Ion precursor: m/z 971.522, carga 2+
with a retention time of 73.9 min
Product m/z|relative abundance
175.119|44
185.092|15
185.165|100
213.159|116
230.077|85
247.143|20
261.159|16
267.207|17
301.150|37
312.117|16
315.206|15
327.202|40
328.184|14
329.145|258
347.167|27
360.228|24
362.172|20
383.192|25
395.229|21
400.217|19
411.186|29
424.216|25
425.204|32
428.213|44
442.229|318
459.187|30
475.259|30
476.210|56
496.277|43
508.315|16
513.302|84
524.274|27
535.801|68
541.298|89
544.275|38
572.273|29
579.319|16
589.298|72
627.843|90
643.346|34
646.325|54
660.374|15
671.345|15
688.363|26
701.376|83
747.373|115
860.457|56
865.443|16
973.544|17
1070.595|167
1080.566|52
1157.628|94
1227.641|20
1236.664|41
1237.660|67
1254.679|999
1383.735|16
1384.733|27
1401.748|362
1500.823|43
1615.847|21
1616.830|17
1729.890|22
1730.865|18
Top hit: LVNDVFPSPLITGNKGDR
Certainty: high
PTMs: none
Formula: C86H140N24O27
Explained intensity: 90%
Backbone bonds with an ion: 14 of 17
Peptide ends: one end was not made by the enzyme
Order not shown by the fragments: L1-V2, G13-N14, G16-D17
Peak assignments: 175.119 y1, 347.167 y3, 475.259 y4, 646.325 y6, 747.373 y7, 860.457 y8, 973.544 y9, 1070.595 y10, 535.801 y10++, 1157.628 y11, 579.319 y11++, 1254.679 y12, 627.843 y12++, 1401.748 y13, 701.376 y13++, 1500.823 y14, 1615.847 y15, 1729.890 y16, 865.443 y16++, 213.159 b2, 327.202 b3, 442.229 b4, 541.298 b5, 688.363 b6, 572.273 y5-NH3, 1236.664 y12-H2O, 1237.660 y12-NH3, 1383.735 y13-H2O, 1384.733 y13-NH3, 424.216 b4-H2O, 425.204 b4-NH3, 524.274 b5-NH3, 671.345 b6-NH3, 185.165 a2, 513.302 a5, 660.374 a6, 185.092 int(PS), 230.077 int(ND), 247.143 int(VF), 301.150 int(KGD), 329.145 int(VND), 362.172 int(DVF), 395.229 int(PSPL), 428.213 int(VNDV), 476.210 int(NDVF), 508.315 int(PSPLI), 1616.830 y15 M+1, 1730.865 y16 M+1

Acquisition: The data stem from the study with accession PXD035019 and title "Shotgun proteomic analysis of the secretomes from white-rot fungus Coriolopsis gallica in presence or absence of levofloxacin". Sample species: Coriolopsis gallica. The study tests whether the white-rot fungus Coriolopsis gallica degrades the fluoroquinolone antibiotic levofloxacin and which secreted enzymes may be involved. Secretomes of liquid cultures grown with or without levofloxacin (biological triplicates) were compared by shotgun proteomics. Culture supernatant proteins run briefly on SDS-PAGE as a single band, in-gel trypsin digestion, nano C18 LC with a 90 min gradient, Q Exactive HF data-dependent HCD MS/MS (top 20). The sample: strain: CLBE55 (BRFM 3473); material: culture supernatant (secretome); medium: M7 medium with 300 µM CuSO4. Peptides were generated by digestion with trypsin. Instrument for these spectra: Q Exactive HF.